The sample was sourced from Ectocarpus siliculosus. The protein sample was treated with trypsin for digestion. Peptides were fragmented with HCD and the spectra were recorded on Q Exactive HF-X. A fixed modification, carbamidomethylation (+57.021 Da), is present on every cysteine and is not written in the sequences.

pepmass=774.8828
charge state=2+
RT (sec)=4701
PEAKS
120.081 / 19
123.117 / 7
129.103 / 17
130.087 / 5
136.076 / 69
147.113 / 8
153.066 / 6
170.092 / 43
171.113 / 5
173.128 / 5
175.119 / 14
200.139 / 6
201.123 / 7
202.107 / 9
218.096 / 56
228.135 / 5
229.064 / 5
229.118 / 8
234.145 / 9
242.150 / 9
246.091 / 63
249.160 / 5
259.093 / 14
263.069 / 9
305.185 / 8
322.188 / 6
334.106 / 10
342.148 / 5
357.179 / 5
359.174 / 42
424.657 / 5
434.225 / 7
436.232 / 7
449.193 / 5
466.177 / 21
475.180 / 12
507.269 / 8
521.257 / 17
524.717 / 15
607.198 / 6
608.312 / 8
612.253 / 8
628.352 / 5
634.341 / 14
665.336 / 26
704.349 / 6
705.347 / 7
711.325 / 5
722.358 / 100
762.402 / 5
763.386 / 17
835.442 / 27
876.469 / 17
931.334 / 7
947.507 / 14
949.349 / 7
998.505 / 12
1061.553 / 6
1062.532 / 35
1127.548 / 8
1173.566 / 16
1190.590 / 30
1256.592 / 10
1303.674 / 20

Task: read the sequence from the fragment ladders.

The 2+ precursor ion, m/z 774.8828, has neutral mass 1547.751 Da.

We read the y series from the C-terminus, starting from water plus a proton (19.018):
y1 147.113: +128.095 = K
y2 234.145: +87.032 = S
y3 305.185: +71.040 = A
y4 434.225: +129.040 = a mass that would fit E
y5 521.257: +87.032 = S
y6 634.341: +113.084 = L/I
y7 763.386: +129.045 = E
y8 876.469: +113.083 = L/I
y9 947.507: +71.038 = A
y10 1062.532: +115.025 = D
y11 1190.590: +128.058 = Q
y12 1303.674: +113.084 = L/I
Final y -> MH+: 245.08 = possibly M + N (order not shown)

From the N-terminus, the b series, with one proton (1.007) as its origin:
b2 246.091: +245.084 = possibly M + N (order not shown)
b3 359.174: +113.083 = L/I

These singly charged ions give only part of the sequence: <245.084>LQDALELS<129.040>ASK. Mass does not tell L from I, so L stands for either.

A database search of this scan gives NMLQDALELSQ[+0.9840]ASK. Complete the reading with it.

245.084 = NM (calculated 245.083)
129.040 = Q[+0.9840] (calculated 129.043)
Total: 1547.750 Da calculated, 1547.751 Da from the precursor.

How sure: near certain
Identified fragments:
mz,ion
129.103,y1-H2O
130.087,y1-NH3
147.113,y1
218.096,a2
229.064,b2-NH3
234.145,y2
246.091,b2
305.185,y3
342.148,b3-NH3
357.179,int LQD
359.174,b3
434.225,y4
521.257,y5
634.341,y6
763.386,y7
876.469,y8
947.507,y9
1062.532,y10
1173.566,y11-NH3
1190.590,y11
1303.674,y12